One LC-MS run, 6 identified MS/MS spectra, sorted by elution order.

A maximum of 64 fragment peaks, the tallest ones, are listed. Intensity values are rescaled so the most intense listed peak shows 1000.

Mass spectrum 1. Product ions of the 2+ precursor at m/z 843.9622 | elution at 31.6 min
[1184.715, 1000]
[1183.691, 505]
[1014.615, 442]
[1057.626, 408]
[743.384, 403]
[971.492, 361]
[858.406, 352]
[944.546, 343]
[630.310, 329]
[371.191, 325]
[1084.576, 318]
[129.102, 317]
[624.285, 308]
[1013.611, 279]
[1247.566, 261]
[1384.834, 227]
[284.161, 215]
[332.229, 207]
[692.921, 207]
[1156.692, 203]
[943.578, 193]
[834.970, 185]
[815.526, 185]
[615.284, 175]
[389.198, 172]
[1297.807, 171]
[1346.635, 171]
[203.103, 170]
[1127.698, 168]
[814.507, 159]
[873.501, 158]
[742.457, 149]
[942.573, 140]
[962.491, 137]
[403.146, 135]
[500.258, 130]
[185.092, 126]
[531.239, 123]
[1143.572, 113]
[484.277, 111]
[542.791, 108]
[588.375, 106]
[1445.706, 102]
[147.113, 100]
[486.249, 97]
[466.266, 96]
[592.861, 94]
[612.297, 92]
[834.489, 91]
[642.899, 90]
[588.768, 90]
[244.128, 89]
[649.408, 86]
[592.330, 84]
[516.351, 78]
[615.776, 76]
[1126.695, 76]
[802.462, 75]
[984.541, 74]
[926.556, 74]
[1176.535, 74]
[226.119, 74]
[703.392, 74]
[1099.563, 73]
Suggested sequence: TGEDKVIAAVDKALEK, 0.90
Ion assignments:
[1184.715, 1000] "unassigned"
[1183.691, 505] "unassigned"
[1014.615, 442] "unassigned"
[1057.626, 408] "y10"
[743.384, 403] "b7"
[971.492, 361] "unassigned"
[858.406, 352] "unassigned"
[944.546, 343] "y9"
[630.310, 329] "b6"
[371.191, 325] "unassigned"
[1084.576, 318] "unassigned"
[129.102, 317] "y1-H2O"
[624.285, 308] "unassigned"
[1013.611, 279] "unassigned"
[1247.566, 261] "unassigned"
[1384.834, 227] "unassigned"
[284.161, 215] "unassigned"
[332.229, 207] "unassigned"
[692.921, 207] "unassigned"
[1156.692, 203] "y11"
[943.578, 193] "unassigned"
[834.970, 185] "precursor-H2O 2+"
[815.526, 185] "unassigned"
[615.284, 175] "unassigned"
[389.198, 172] "unassigned"
[1297.807, 171] "unassigned"
[1346.635, 171] "unassigned"
[203.103, 170] "unassigned"
[1127.698, 168] "unassigned"
[814.507, 159] "unassigned"
[873.501, 158] "y8"
[742.457, 149] "unassigned"
[942.573, 140] "unassigned"
[962.491, 137] "unassigned"
[403.146, 135] "b4"
[500.258, 130] "unassigned"
[185.092, 126] "unassigned"
[531.239, 123] "b5"
[1143.572, 113] "unassigned"
[484.277, 111] "unassigned"
[542.791, 108] "unassigned"
[588.375, 106] "y5"
[1445.706, 102] "unassigned"
[147.113, 100] "y1"
[486.249, 97] "unassigned"
[466.266, 96] "unassigned"
[592.861, 94] "unassigned"
[612.297, 92] "b6-H2O"
[834.489, 91] "unassigned"
[642.899, 90] "y12 2+"
[588.768, 90] "unassigned"
[244.128, 89] "unassigned"
[649.408, 86] "unassigned"
[592.330, 84] "unassigned"
[516.351, 78] "unassigned"
[615.776, 76] "unassigned"
[1126.695, 76] "unassigned"
[802.462, 75] "y7"
[984.541, 74] "b10"
[926.556, 74] "unassigned"
[1176.535, 74] "unassigned"
[226.119, 74] "unassigned"
[703.392, 74] "y6"
[1099.563, 73] "b11"
Apparently also in the isolation window: DDGSVLRFDGNAVVIIDKDNNPR/3 at m/z 843.76, with y4 500.258, y5 615.284, y7 858.406, y8 971.492, y9 1084.576, b11 1176.535, b12 1247.566, b13 1346.635, b14 1445.706

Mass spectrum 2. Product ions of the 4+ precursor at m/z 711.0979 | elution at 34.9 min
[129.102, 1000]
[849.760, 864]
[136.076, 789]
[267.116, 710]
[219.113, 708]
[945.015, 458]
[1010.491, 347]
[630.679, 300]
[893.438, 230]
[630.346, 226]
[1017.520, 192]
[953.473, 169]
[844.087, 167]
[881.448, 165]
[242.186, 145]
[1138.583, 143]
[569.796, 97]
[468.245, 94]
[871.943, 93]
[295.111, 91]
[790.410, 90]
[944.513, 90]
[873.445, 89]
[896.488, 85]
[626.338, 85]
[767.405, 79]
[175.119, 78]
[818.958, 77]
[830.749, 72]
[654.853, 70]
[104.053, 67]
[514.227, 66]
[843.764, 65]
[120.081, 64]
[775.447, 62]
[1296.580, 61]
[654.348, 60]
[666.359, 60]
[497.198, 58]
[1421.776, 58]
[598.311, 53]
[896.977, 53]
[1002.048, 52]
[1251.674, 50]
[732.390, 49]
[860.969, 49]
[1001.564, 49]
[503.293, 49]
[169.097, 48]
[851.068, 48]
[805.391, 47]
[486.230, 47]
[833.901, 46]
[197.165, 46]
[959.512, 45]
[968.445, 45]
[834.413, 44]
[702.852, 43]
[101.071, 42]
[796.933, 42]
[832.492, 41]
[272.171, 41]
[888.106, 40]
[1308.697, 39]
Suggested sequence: YMGGGDNIKYYAQELKENTYNLTR, 0.99
Ion assignments:
[129.102, 1000] "unassigned"
[849.760, 864] "y22 3+"
[136.076, 789] "immonium Y"
[267.116, 710] "a2"
[219.113, 708] "unassigned"
[945.015, 458] "unassigned"
[1010.491, 347] "y8"
[630.679, 300] "unassigned"
[893.438, 230] "y23 3+"
[630.346, 226] "unassigned"
[1017.520, 192] "y16 2+"
[953.473, 169] "y15 2+"
[844.087, 167] "unassigned"
[881.448, 165] "y7"
[242.186, 145] "int. IK"
[1138.583, 143] "y9"
[569.796, 97] "y9 2+"
[468.245, 94] "unassigned"
[871.943, 93] "y14 2+"
[295.111, 91] "b2"
[790.410, 90] "y13 2+"
[944.513, 90] "unassigned"
[873.445, 89] "unassigned"
[896.488, 85] "unassigned"
[626.338, 85] "y10 2+"
[767.405, 79] "y6"
[175.119, 78] "y1"
[818.958, 77] "unassigned"
[830.749, 72] "y21 3+"
[654.853, 70] "unassigned"
[104.053, 67] "immonium M"
[514.227, 66] "unassigned"
[843.764, 65] "unassigned"
[120.081, 64] "unassigned"
[775.447, 62] "unassigned"
[1296.580, 61] "unassigned"
[654.348, 60] "unassigned"
[666.359, 60] "y5"
[497.198, 58] "unassigned"
[1421.776, 58] "unassigned"
[598.311, 53] "unassigned"
[896.977, 53] "unassigned"
[1002.048, 52] "unassigned"
[1251.674, 50] "y10"
[732.390, 49] "unassigned"
[860.969, 49] "unassigned"
[1001.564, 49] "unassigned"
[503.293, 49] "y4"
[169.097, 48] "unassigned"
[851.068, 48] "unassigned"
[805.391, 47] "unassigned"
[486.230, 47] "unassigned"
[833.901, 46] "unassigned"
[197.165, 46] "unassigned"
[959.512, 45] "unassigned"
[968.445, 45] "unassigned"
[834.413, 44] "unassigned"
[702.852, 43] "unassigned"
[101.071, 42] "immonium Q"
[796.933, 42] "unassigned"
[832.492, 41] "unassigned"
[272.171, 41] "unassigned"
[888.106, 40] "unassigned"
[1308.697, 39] "unassigned"

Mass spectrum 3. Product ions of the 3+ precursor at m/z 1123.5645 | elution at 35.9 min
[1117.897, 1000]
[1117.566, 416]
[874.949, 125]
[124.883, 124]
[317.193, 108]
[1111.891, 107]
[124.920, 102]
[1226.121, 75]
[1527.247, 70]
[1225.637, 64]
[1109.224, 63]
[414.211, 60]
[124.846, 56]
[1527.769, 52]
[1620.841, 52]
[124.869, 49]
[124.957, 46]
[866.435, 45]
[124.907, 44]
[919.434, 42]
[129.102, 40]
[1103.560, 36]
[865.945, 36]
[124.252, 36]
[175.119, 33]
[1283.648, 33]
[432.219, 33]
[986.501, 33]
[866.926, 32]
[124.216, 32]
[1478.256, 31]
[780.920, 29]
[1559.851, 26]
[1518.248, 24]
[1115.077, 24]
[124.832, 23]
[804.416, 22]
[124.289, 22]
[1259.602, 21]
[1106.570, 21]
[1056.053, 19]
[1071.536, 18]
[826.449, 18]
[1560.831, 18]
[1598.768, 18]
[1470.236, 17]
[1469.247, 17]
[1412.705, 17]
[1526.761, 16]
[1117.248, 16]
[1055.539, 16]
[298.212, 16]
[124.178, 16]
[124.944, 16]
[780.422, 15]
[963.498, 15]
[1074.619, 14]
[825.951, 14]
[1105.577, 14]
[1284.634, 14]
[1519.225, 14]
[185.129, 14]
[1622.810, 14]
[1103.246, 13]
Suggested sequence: ARADFSRDFLRAGGLDVVYPAGFQTPEDAAR, 0.90
Ion assignments:
[1117.897, 1000] "precursor-NH3 3+"
[1117.566, 416] "precursor-H2O 3+"
[874.949, 125] "b16 2+"
[124.883, 124] "unassigned"
[317.193, 108] "y3"
[1111.891, 107] "unassigned"
[124.920, 102] "unassigned"
[1226.121, 75] "unassigned"
[1527.247, 70] "y28-NH3 2+"
[1225.637, 64] "y23 2+"
[1109.224, 63] "unassigned"
[414.211, 60] "b4"
[124.846, 56] "unassigned"
[1527.769, 52] "unassigned"
[1620.841, 52] "unassigned"
[124.869, 49] "unassigned"
[124.957, 46] "unassigned"
[866.435, 45] "b16-NH3 2+"
[124.907, 44] "unassigned"
[919.434, 42] "b8"
[129.102, 40] "unassigned"
[1103.560, 36] "unassigned"
[865.945, 36] "b16-H2O 2+"
[124.252, 36] "unassigned"
[175.119, 33] "y1"
[1283.648, 33] "unassigned"
[432.219, 33] "y4"
[986.501, 33] "unassigned"
[866.926, 32] "unassigned"
[124.216, 32] "unassigned"
[1478.256, 31] "y27 2+"
[780.920, 29] "unassigned"
[1559.851, 26] "unassigned"
[1518.248, 24] "b28-NH3 2+"
[1115.077, 24] "unassigned"
[124.832, 23] "unassigned"
[804.416, 22] "b7"
[124.289, 22] "unassigned"
[1259.602, 21] "y12"
[1106.570, 21] "unassigned"
[1056.053, 19] "unassigned"
[1071.536, 18] "unassigned"
[826.449, 18] "unassigned"
[1560.831, 18] "unassigned"
[1598.768, 18] "unassigned"
[1470.236, 17] "unassigned"
[1469.247, 17] "b27 2+"
[1412.705, 17] "unassigned"
[1526.761, 16] "b28 2+"
[1117.248, 16] "unassigned"
[1055.539, 16] "b19 2+"
[298.212, 16] "unassigned"
[124.178, 16] "unassigned"
[124.944, 16] "unassigned"
[780.422, 15] "unassigned"
[963.498, 15] "unassigned"
[1074.619, 14] "unassigned"
[825.951, 14] "unassigned"
[1105.577, 14] "unassigned"
[1284.634, 14] "unassigned"
[1519.225, 14] "unassigned"
[185.129, 14] "unassigned"
[1622.810, 14] "unassigned"
[1103.246, 13] "unassigned"

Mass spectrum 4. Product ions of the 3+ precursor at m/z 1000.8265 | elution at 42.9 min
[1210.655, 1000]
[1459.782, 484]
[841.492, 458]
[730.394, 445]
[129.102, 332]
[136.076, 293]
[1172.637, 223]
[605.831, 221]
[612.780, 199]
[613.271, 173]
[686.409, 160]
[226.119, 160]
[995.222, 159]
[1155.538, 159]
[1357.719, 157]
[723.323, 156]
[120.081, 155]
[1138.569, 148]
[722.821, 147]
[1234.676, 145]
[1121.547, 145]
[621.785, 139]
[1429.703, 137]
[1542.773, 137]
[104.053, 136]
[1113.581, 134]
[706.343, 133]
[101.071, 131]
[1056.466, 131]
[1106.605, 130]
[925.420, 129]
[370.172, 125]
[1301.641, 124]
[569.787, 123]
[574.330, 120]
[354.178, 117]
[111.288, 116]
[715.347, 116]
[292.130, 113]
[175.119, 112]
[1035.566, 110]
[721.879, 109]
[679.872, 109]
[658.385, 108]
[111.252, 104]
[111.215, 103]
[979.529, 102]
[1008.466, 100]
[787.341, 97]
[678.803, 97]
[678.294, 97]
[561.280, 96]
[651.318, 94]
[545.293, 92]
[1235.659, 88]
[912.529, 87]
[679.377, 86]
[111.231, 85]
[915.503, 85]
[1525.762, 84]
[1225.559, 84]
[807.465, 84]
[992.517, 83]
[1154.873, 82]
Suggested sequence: AGVSDHVMGAMVSMAAGAFPSNAPAVASAAVR, 0.90
Ion assignments:
[1210.655, 1000] "y13"
[1459.782, 484] "unassigned"
[841.492, 458] "y9"
[730.394, 445] "unassigned"
[129.102, 332] "unassigned"
[136.076, 293] "unassigned"
[1172.637, 223] "unassigned"
[605.831, 221] "y13 2+"
[612.780, 199] "b13-H2O 2+"
[613.271, 173] "unassigned"
[686.409, 160] "unassigned"
[226.119, 160] "unassigned"
[995.222, 159] "unassigned"
[1155.538, 159] "b12"
[1357.719, 157] "y14"
[723.323, 156] "b15 2+ 13C"
[120.081, 155] "immonium F"
[1138.569, 148] "unassigned"
[722.821, 147] "b15 2+"
[1234.676, 145] "unassigned"
[1121.547, 145] "unassigned"
[621.785, 139] "b13 2+"
[1429.703, 137] "unassigned"
[1542.773, 137] "unassigned"
[104.053, 136] "immonium M"
[1113.581, 134] "unassigned"
[706.343, 133] "unassigned"
[101.071, 131] "a2"
[1056.466, 131] "b11"
[1106.605, 130] "unassigned"
[925.420, 129] "b10"
[370.172, 125] "int. PSNA"
[1301.641, 124] "unassigned"
[569.787, 123] "unassigned"
[574.330, 120] "y6"
[354.178, 117] "int. NAPA"
[111.288, 116] "unassigned"
[715.347, 116] "unassigned"
[292.130, 113] "unassigned"
[175.119, 112] "y1"
[1035.566, 110] "unassigned"
[721.879, 109] "unassigned"
[679.872, 109] "unassigned"
[658.385, 108] "unassigned"
[111.252, 104] "unassigned"
[111.215, 103] "unassigned"
[979.529, 102] "unassigned"
[1008.466, 100] "unassigned"
[787.341, 97] "unassigned"
[678.803, 97] "unassigned"
[678.294, 97] "b14-H2O 2+"
[561.280, 96] "unassigned"
[651.318, 94] "unassigned"
[545.293, 92] "unassigned"
[1235.659, 88] "unassigned"
[912.529, 87] "y10"
[679.377, 86] "unassigned"
[111.231, 85] "unassigned"
[915.503, 85] "unassigned"
[1525.762, 84] "unassigned"
[1225.559, 84] "unassigned"
[807.465, 84] "unassigned"
[992.517, 83] "unassigned"
[1154.873, 82] "unassigned"
Apparently also in the isolation window: QAATLVHCSNLYQIPQQADLAEFIVTK/3 at m/z 1001.19, with y7 807.465, y9 1035.566, y10 1106.605, b11 1138.569, y11 1234.676, y13 1459.782, b14 1542.773

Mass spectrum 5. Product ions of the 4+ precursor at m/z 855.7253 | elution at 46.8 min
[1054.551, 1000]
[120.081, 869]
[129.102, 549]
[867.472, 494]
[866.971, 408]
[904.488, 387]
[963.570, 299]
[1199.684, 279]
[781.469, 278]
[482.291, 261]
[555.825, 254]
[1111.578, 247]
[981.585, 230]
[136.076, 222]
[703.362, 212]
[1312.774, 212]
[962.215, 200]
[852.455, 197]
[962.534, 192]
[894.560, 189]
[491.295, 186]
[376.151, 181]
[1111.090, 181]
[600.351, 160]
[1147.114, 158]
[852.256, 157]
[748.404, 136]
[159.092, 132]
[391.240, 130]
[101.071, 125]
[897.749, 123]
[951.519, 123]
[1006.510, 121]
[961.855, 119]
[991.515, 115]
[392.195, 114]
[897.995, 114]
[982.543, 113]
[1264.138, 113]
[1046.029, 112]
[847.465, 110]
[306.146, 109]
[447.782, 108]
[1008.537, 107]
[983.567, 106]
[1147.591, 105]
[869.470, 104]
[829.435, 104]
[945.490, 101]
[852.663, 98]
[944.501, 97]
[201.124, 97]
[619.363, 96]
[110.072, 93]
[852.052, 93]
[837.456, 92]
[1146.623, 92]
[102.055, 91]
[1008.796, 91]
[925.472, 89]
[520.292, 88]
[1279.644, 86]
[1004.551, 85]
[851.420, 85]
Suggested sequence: NLRLVNALSFALPYDPKDLEFVGVEVKNMK, 0.90
Ion assignments:
[1054.551, 1000] "y18 2+"
[120.081, 869] "immonium F"
[129.102, 549] "y1-H2O"
[867.472, 494] "y15 2+ 13C"
[866.971, 408] "y15 2+"
[904.488, 387] "y8"
[963.570, 299] "b9-H2O"
[1199.684, 279] "b11"
[781.469, 278] "b7"
[482.291, 261] "b9-H2O 2+"
[555.825, 254] "b10-H2O 2+"
[1111.578, 247] "unassigned"
[981.585, 230] "b9"
[136.076, 222] "immonium Y"
[703.362, 212] "y18 3+"
[1312.774, 212] "b12"
[962.215, 200] "unassigned"
[852.455, 197] "unassigned"
[962.534, 192] "unassigned"
[894.560, 189] "b8"
[491.295, 186] "b9 2+"
[376.151, 181] "int. PYD"
[1111.090, 181] "y19 2+"
[600.351, 160] "b11 2+"
[1147.114, 158] "unassigned"
[852.256, 157] "unassigned"
[748.404, 136] "y6"
[159.092, 132] "unassigned"
[391.240, 130] "b7 2+"
[101.071, 125] "unassigned"
[897.749, 123] "unassigned"
[951.519, 123] "unassigned"
[1006.510, 121] "unassigned"
[961.855, 119] "unassigned"
[991.515, 115] "unassigned"
[392.195, 114] "y3"
[897.995, 114] "unassigned"
[982.543, 113] "unassigned"
[1264.138, 113] "unassigned"
[1046.029, 112] "y18-NH3 2+"
[847.465, 110] "y7"
[306.146, 109] "int. SFA"
[447.782, 108] "b8 2+"
[1008.537, 107] "unassigned"
[983.567, 106] "unassigned"
[1147.591, 105] "unassigned"
[869.470, 104] "unassigned"
[829.435, 104] "unassigned"
[945.490, 101] "unassigned"
[852.663, 98] "unassigned"
[944.501, 97] "unassigned"
[201.124, 97] "int. LS"
[619.363, 96] "y5"
[110.072, 93] "unassigned"
[852.052, 93] "unassigned"
[837.456, 92] "unassigned"
[1146.623, 92] "y20 2+"
[102.055, 91] "immonium E"
[1008.796, 91] "unassigned"
[925.472, 89] "unassigned"
[520.292, 88] "y4"
[1279.644, 86] "unassigned"
[1004.551, 85] "unassigned"
[851.420, 85] "unassigned"

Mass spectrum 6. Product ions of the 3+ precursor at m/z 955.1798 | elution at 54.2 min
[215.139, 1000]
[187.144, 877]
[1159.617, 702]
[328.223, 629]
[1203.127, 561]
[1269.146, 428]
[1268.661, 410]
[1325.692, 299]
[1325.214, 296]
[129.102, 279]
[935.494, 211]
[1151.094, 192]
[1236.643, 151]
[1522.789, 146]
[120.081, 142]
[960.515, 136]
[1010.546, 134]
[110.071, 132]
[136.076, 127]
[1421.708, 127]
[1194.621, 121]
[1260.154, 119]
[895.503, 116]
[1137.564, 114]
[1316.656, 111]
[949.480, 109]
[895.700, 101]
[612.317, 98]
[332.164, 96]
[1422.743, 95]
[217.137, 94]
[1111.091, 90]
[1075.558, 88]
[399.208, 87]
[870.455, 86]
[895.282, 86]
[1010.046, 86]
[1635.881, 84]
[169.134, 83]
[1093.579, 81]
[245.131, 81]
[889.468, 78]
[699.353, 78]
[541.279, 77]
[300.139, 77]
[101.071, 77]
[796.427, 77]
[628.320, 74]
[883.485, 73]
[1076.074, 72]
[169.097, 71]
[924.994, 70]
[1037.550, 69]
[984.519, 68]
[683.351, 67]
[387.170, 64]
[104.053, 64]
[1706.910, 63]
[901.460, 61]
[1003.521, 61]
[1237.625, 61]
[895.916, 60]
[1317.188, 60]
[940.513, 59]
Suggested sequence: TLLMSPAMVAAAALTGKVSDAREVFSLN, 0.99
Ion assignments:
[215.139, 1000] "b2"
[187.144, 877] "a2"
[1159.617, 702] "y23 2+"
[328.223, 629] "b3"
[1203.127, 561] "y24 2+"
[1269.146, 428] "unassigned"
[1268.661, 410] "y25 2+"
[1325.692, 299] "unassigned"
[1325.214, 296] "y26 2+"
[129.102, 279] "unassigned"
[935.494, 211] "y8"
[1151.094, 192] "y23-NH3 2+"
[1236.643, 151] "y11"
[1522.789, 146] "y14"
[120.081, 142] "immonium F"
[960.515, 136] "y19 2+"
[1010.546, 134] "y20 2+ 13C"
[110.071, 132] "unassigned"
[136.076, 127] "unassigned"
[1421.708, 127] "unassigned"
[1194.621, 121] "y24-NH3 2+"
[1260.154, 119] "y25-NH3 2+"
[895.503, 116] "unassigned"
[1137.564, 114] "y10"
[1316.656, 111] "unassigned"
[949.480, 109] "unassigned"
[895.700, 101] "unassigned"
[612.317, 98] "unassigned"
[332.164, 96] "int. LMS"
[1422.743, 95] "unassigned"
[217.137, 94] "int. LM-CO"
[1111.091, 90] "y22 2+"
[1075.558, 88] "y21 2+"
[399.208, 87] "int. PAMV"
[870.455, 86] "unassigned"
[895.282, 86] "unassigned"
[1010.046, 86] "y20 2+"
[1635.881, 84] "y15"
[169.134, 83] "unassigned"
[1093.579, 81] "unassigned"
[245.131, 81] "int. LM"
[889.468, 78] "y17 2+"
[699.353, 78] "unassigned"
[541.279, 77] "int. PAMVAA"
[300.139, 77] "int. PAM"
[101.071, 77] "unassigned"
[796.427, 77] "unassigned"
[628.320, 74] "unassigned"
[883.485, 73] "unassigned"
[1076.074, 72] "unassigned"
[169.097, 71] "int. PA"
[924.994, 70] "y18 2+"
[1037.550, 69] "unassigned"
[984.519, 68] "unassigned"
[683.351, 67] "unassigned"
[387.170, 64] "int. MSPA"
[104.053, 64] "immonium M"
[1706.910, 63] "y16"
[901.460, 61] "unassigned"
[1003.521, 61] "unassigned"
[1237.625, 61] "unassigned"
[895.916, 60] "unassigned"
[1317.188, 60] "unassigned"
[940.513, 59] "unassigned"

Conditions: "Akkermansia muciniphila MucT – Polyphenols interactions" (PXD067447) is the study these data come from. Sample source (organism): Akkermansia muciniphila ATCC BAA-835. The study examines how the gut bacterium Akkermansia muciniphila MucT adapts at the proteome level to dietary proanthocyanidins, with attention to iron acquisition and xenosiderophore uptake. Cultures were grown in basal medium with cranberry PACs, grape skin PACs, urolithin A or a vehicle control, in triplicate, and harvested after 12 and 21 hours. Recorded for this sample: strain: MucT (ATCC BAA-835); material: cells; medium: basal medium; treatment: vehicle control; time: 12 h. The digesting enzyme was trypsin. MS instrument: Orbitrap Exploris 480 | fragmentation: HCD.